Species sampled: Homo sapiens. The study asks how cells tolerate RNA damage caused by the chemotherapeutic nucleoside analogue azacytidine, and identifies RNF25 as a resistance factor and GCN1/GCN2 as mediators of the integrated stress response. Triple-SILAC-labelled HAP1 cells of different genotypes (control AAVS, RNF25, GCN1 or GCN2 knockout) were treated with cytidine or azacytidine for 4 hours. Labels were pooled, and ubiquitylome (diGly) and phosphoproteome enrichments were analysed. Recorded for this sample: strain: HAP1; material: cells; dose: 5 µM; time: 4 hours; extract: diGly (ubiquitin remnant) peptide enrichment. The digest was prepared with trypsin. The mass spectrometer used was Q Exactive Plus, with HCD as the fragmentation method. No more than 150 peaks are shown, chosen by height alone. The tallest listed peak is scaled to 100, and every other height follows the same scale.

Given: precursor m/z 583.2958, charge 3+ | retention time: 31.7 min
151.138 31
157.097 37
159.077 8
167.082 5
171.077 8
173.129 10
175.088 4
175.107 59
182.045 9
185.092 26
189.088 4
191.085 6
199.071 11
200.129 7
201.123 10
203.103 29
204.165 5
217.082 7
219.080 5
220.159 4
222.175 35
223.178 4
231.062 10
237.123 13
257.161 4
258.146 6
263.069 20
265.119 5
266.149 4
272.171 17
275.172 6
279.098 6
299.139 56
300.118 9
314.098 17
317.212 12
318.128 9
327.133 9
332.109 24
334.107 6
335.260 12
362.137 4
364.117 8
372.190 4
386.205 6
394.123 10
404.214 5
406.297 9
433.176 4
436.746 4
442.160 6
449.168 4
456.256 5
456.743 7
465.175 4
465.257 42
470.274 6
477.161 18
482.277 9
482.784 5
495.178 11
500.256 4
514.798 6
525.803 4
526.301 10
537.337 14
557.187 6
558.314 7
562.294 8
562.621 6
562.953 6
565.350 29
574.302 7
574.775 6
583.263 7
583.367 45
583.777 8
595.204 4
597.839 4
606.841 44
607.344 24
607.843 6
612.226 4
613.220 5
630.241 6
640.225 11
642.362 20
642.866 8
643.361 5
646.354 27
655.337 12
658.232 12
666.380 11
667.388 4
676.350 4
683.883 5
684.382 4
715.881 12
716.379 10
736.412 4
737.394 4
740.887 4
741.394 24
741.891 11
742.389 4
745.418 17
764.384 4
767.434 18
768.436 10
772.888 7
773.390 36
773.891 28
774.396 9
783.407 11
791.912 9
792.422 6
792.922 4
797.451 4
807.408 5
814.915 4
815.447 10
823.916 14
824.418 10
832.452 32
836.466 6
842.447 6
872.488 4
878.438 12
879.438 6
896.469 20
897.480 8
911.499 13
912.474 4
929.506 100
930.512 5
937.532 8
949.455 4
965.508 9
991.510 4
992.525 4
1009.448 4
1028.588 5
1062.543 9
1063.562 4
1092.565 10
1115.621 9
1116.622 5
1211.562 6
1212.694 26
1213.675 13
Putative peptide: TTDM(ox)APSK(+4)ETEMALAK(+4) - 99%
Modifications: oxidation on M4, a SILAC label on K8 and a SILAC label on K16 | Formula: C71H114[2H]8N18O28S2 | Mass error: +2.1 ppm | Matched intensity: 38% | Cleavages seen: 15 of 15 | Taxon: Homo sapiens | Observed mass: 1746.866 Da | Order not shown by the fragments: none
Assigned peaks:
151.138 → y1
222.175 → y2
335.260 → y3
406.297 → y4
537.337 → y5
666.380 → y6
767.434 → y7
896.469 → y8
1028.588 → y9
514.798 → y9²⁺
1115.621 → y10
558.314 → y10²⁺
606.841 → y11²⁺
642.362 → y12²⁺
715.881 → y13²⁺
773.390 → y14²⁺
823.916 → y15²⁺
203.103 → b2
318.128 → b3
204.165 → y2-H2O
597.839 → y11-H2O²⁺
683.883 → y13-CH4SO²⁺
741.394 → y14-CH4SO²⁺
764.384 → y14-H2O²⁺
791.912 → y15-CH4SO²⁺
814.915 → y15-H2O²⁺
185.092 → b2-H2O
300.118 → b3-H2O
175.107 → a2
317.212 → internal PSK(+4)
334.107 → internal DM(ox)A
362.137 → internal TEM
364.117 → internal TDM(ox)
433.176 → internal TEMA
676.350 → internal PSK(+4)ETE
223.178 → y2 M+1
607.344 → y11²⁺ M+1
607.843 → y11²⁺ M+2
642.866 → y12²⁺ M+1
667.388 → y6 M+1
684.382 → y13-CH4SO²⁺ M+1
716.379 → y13²⁺ M+1
741.891 → y14-CH4SO²⁺ M+1
742.389 → y14-CH4SO²⁺ M+2
768.436 → y7 M+1
773.891 → y14²⁺ M+1
774.396 → y14²⁺ M+2
824.418 → y15²⁺ M+1
897.480 → y8 M+1
1116.622 → y10 M+1